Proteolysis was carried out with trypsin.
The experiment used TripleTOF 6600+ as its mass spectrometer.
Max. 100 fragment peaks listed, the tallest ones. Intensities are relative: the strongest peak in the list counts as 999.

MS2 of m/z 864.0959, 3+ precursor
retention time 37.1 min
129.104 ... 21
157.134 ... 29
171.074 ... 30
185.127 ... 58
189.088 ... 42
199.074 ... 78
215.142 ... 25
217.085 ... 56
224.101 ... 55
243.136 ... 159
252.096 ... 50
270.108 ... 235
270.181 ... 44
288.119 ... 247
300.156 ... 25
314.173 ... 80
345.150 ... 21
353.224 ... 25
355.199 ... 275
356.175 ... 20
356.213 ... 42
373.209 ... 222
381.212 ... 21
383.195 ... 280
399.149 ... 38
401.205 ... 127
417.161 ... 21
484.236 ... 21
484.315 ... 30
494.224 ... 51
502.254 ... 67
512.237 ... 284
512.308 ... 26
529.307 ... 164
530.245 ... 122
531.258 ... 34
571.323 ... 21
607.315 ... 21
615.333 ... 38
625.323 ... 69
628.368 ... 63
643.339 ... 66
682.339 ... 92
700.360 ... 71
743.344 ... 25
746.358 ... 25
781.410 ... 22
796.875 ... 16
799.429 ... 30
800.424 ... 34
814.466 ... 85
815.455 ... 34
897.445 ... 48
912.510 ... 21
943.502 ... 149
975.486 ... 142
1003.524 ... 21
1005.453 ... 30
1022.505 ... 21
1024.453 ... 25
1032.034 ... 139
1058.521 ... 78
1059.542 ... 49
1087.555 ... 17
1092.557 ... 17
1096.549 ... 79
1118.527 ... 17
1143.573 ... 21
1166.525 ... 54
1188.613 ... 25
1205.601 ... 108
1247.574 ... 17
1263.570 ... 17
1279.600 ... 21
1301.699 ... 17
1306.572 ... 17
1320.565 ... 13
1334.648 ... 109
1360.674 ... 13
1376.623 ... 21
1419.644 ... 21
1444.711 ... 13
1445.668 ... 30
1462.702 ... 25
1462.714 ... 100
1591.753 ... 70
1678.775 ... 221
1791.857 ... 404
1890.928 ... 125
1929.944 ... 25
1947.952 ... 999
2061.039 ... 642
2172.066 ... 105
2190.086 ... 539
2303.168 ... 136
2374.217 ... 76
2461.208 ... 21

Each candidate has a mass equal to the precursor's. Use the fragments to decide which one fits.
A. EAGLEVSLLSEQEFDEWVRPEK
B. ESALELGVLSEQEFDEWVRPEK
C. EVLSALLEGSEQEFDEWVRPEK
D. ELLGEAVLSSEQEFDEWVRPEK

It is B, ESALELGVLSEQEFDEWVRPEK. Matched b and y ions by option: 15 for A, 27 for B, 13 for C and 15 for D.

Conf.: 99%
Interpreted peaks:
  129.104 y1-H2O+
  157.134 int(AL-CO)
  185.127 int(AL)
  189.088 a2+
  199.074 b2-H2O+
  215.142 int(LE-CO)
  217.085 b2+
  243.136 int(LE)
  270.108 b3-H2O+
  270.181 int(LGV)
  288.119 b3+
  300.156 int(ELG)
  314.173 int(ALE)
  355.199 y3-H2O+
  356.175 y3-NH3+
  373.209 y3+
  383.195 b4-H2O+
  401.205 b4+
  502.254 a5+
  512.237 b5-H2O+
  529.307 y4+
  530.245 b5+
  615.333 a6+
  625.323 b6-H2O+
  628.368 y5+
  643.339 b6+
  682.339 b7-H2O+
  700.360 b7+
  781.410 b8-H2O+
  799.429 b8+
  814.466 y6+
  912.510 b9+
  943.502 y7+
  1022.505 y17-NH3++
  1058.521 y8+
  1143.573 y19-NH3++
  1205.601 y9+
  1334.648 y10+
  1444.711 y11-H2O+
  1445.668 y11-NH3+
  1462.702 y11+
  1591.753 y12+
  1678.775 y13+
  1791.857 y14+
  1890.928 y15+
  1929.944 y16-H2O+
  1947.952 y16+
  2061.039 y17+
  2172.066 y18-H2O+
  2190.086 y18+
  2303.168 y19+
  2374.217 y20+
  2461.208 y21+